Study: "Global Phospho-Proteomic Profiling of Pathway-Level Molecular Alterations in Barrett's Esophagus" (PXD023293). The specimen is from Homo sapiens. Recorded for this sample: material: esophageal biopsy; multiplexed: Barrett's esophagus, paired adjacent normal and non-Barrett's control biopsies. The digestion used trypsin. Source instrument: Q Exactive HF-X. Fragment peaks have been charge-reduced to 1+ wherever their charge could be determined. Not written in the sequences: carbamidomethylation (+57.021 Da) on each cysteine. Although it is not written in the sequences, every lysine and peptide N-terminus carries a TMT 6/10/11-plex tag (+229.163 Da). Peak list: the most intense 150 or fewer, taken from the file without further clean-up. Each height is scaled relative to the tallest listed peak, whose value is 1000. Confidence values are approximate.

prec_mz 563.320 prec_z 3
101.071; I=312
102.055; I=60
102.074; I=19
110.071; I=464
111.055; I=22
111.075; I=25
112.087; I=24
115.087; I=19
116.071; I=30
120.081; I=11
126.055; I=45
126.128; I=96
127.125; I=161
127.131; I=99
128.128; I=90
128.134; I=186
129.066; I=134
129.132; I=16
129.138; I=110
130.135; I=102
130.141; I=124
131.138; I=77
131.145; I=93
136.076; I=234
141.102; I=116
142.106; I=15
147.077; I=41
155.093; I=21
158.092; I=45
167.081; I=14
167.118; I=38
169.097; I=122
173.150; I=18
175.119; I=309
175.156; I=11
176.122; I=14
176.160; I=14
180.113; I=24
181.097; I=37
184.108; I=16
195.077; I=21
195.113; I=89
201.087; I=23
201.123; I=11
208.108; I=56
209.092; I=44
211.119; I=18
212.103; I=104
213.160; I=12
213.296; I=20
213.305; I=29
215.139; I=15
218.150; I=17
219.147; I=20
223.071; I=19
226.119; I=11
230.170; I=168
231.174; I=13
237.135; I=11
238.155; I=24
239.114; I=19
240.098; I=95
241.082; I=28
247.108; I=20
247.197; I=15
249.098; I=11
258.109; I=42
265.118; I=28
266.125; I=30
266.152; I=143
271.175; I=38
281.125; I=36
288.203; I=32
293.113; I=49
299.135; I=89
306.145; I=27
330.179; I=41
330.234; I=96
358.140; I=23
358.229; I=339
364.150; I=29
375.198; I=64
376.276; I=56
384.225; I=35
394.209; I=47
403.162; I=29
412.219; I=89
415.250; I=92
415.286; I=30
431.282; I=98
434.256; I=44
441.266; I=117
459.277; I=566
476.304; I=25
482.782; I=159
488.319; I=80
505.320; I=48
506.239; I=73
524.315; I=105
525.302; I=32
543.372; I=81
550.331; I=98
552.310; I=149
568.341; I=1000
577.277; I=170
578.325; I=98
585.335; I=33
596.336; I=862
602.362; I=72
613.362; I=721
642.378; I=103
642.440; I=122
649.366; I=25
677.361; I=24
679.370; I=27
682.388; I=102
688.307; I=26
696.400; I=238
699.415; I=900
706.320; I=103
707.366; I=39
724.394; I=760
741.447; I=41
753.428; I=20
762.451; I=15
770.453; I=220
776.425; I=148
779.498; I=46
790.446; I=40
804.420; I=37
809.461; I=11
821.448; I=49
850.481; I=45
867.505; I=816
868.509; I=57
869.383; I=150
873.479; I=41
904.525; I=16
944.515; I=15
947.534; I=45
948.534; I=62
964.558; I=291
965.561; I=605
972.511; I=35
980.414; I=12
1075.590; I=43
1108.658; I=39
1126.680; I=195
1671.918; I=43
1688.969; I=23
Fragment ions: 101.071 imm(Q); 102.074 imm(Q) isotope; 110.071 imm(H); 111.075 imm(H) isotope; 112.087 imm(R-NH3); 126.128 tag reporter; 127.125 tag reporter; 127.131 tag reporter; 128.128 tag reporter; 128.134 tag reporter; 129.132 tag reporter; 129.138 tag reporter; 130.135 tag reporter; 130.141 tag reporter; 131.138 tag reporter; 131.145 tag reporter; 141.102 internal PA-CO; 142.106 internal PA-CO isotope; 158.092 y(1)-NH3; 167.118 internal PP-CO; 169.097 internal PA; 175.119 y(1); 176.122 y(1) isotope; 184.108 internal PN-CO; 195.113 internal PP; 201.123 internal SL; 211.119 internal TH-CO; 212.103 internal PN; 226.119 internal QP; 230.170 tag ion; 231.174 tag ion isotope; 239.114 internal TH; 266.125 internal HQ; 266.152 internal PPA; 271.175 y(2)-NH3; 281.125 internal PNS-H2O; 288.203 y(2); 299.135 internal PNS; 330.234 a(1); 358.229 b(1); 394.209 internal QPPA; 412.219 internal PNSL; 431.282 a(2); 434.256 y(8)^2; 441.266 b(2)-H2O; 459.277 b(2); 482.782 y(9)^2; 488.319 y(4); 525.302 internal PNSLI; 568.341 a(3); 578.325 b(3)-H2O; 585.335 y(5)-NH3; 596.336 b(3); 602.362 y(5); 682.388 y(6)-NH3; 696.400 a(4); 699.415 y(6); 707.366 b(4)-NH3; 724.394 b(4); 753.428 y(7)-NH3; 770.453 y(7); 804.420 b(5)-NH3; 821.448 b(5); 850.481 y(8)-NH3; 867.505 y(8); 868.509 y(8) isotope; 947.534 y(9)-NH3; 964.558 y(9); 972.511 b(7)-NH3; 1075.590 y(10)-NH3
Sequence: QTHQPPAPNSLIR
How sure: firm, 99%
Other candidates: nothing close
Mods: only the fixed ones; Formula: C71[13C]4H123N22[15N]O21; Intensity explained: 68%; Backbone bonds with an ion: 11 of 12; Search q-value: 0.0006; Protein: Complement C1q subcomponent subunit C (C1QC, P02747); Protein's organism: Homo sapiens; Precursor neutral mass: 1686.938 Da; Residues whose order the peaks leave open: S10-L11